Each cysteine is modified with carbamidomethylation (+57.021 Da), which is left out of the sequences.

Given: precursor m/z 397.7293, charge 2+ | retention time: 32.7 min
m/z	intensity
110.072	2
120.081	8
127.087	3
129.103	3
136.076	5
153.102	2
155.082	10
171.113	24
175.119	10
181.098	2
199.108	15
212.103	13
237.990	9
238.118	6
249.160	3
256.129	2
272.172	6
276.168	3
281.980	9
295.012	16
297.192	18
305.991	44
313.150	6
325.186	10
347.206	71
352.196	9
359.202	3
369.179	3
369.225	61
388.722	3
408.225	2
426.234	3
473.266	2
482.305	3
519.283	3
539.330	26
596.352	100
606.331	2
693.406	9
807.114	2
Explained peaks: y1 +R at 175.119, y2 +P at 272.172, y3 +P at 369.225, y4 +L at 482.305, y5 +G at 539.330, y6 +G at 596.352, y7 +P at 693.406, y7(2+) at 347.206, b2 +TP at 199.108, b3 +G at 256.129, b4 +G at 313.150, b5 +L at 426.234, y3-NH3 at 352.196, b2-H2O at 181.098, b3-H2O at 238.118, b5-H2O at 408.225, a2 at 171.113, prec-H2O(2+) at 388.722, int PG-CO at 127.087, int PG at 155.082, int PGG at 212.103, int PGGL at 325.186
Match: TPGGLPPR
Confidence in the match: 0.99
Competing matches: none in contention
Modified residues: none; Theoretical neutral mass: 793.4446 Da; Precursor error: -0.7 ppm; Explained intensity: 74%; Taxon: Homo sapiens

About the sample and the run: The sample was obtained from Homo sapiens. Fragmented using HCD.